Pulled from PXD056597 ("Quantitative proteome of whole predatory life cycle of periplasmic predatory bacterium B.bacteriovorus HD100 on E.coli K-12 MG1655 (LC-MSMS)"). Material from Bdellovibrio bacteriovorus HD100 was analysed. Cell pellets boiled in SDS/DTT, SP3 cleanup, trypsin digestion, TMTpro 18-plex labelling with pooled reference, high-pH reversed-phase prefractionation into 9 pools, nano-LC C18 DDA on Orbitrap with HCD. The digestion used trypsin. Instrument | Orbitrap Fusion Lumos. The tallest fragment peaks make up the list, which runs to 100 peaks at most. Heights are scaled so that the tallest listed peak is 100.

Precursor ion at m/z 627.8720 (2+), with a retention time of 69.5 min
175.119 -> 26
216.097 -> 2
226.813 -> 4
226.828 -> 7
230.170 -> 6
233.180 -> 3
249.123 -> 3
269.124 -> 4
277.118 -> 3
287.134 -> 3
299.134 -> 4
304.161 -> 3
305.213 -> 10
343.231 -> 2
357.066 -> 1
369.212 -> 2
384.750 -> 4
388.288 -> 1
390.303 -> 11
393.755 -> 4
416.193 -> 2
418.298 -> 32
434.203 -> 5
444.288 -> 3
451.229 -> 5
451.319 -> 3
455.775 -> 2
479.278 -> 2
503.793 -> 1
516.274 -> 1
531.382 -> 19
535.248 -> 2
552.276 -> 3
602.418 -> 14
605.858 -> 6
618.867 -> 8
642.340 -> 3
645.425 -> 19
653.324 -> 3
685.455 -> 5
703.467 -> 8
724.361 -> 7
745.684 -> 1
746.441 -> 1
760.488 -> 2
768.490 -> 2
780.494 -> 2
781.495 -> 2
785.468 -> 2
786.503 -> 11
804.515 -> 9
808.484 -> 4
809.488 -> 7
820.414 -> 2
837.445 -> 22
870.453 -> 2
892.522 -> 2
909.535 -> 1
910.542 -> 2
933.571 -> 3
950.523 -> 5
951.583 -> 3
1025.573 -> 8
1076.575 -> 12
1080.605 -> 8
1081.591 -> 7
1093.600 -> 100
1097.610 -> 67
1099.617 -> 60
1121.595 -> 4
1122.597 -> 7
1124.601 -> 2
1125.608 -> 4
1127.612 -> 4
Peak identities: y1+ +R 175.12; y2+ +E 304.16; y3+ +F 451.23; y4+ +T 552.28; y5+ +T 653.32; y6+ +A 724.36; y7+ +L 837.45; b1+ +(tmtpro)-I 418.30; b2+ +L 531.38; b3+ +A 602.42; b4+ +T 703.47; b5+ +T 804.52; b6+ +F 951.58; y2-NH3+ 287.13; y3-NH3+ 434.20; y4-NH3+ 535.25; y7-NH3+ 820.41; b4-H2O+ 685.46; b5-H2O+ 786.50; b6-H2O+ 933.57; a1+ 390.30; parent-H2O++ 618.87; intact tag 305.21
Suggested sequence: (tmtpro)-ILATTFER [99%]
Mods: a TMTpro tag on the N-terminus; Calculated mass: 1253.7304 Da; Error: -0.8 ppm; Backbone bonds with an ion: 7 of 7; Residues the ladder does not order: none